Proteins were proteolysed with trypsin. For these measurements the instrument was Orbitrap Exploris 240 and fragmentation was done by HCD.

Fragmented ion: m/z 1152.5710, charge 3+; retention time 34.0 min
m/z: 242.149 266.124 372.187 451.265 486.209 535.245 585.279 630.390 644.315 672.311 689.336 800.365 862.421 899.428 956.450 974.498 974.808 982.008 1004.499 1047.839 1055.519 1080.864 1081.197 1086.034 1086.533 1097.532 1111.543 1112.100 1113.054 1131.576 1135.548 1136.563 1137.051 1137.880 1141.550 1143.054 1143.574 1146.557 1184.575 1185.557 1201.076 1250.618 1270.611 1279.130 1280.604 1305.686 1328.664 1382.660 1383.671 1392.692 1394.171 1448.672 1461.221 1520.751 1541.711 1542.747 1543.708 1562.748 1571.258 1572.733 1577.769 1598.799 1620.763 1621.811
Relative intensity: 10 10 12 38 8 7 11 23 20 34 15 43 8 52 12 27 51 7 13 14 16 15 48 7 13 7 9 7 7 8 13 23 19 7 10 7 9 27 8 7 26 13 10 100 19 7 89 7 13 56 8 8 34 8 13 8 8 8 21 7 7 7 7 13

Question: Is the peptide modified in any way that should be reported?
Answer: None to report.

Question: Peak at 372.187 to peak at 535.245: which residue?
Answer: The distance between the peaks is 163.058, which fits the residue mass of tyrosine (Y), 163.063.

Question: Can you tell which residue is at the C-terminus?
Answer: That is arginine (R).

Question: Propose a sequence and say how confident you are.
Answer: SQVGYHQVGVETYGGGIWSTWFDRDLTLAGR
Probability correct: 90%
Could also be: none close

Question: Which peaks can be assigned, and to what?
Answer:
internal LAG 242.149
internal HQ 266.124
b4 372.187
y8^2 451.265
internal GYHQ 486.209
b5 535.245
y6 630.390
a6 644.315
b6 672.311
b7 800.365
y14^2 862.421
b8 899.428
b9 956.450
y18^2 1004.499
y28^3 1047.839
b10 1055.519
y29^3 1080.864
y29^3 isotope 1081.197
y19^2 1086.034
y19^2 isotope 1086.533
y20^2 1136.563
prec-H2O^3 1146.557
b11 1184.575
y21^2 1201.076
y22^2 1250.618
y23-NH3^2 1270.611
y23^2 1279.130
y24^2 1328.664
y25-H2O^2 1383.671
y25^2 1392.692
b13 1448.672
y26^2 1461.221
y13-NH3 1520.751
y27^2 1542.747
b15 1562.748
y28^2 1571.258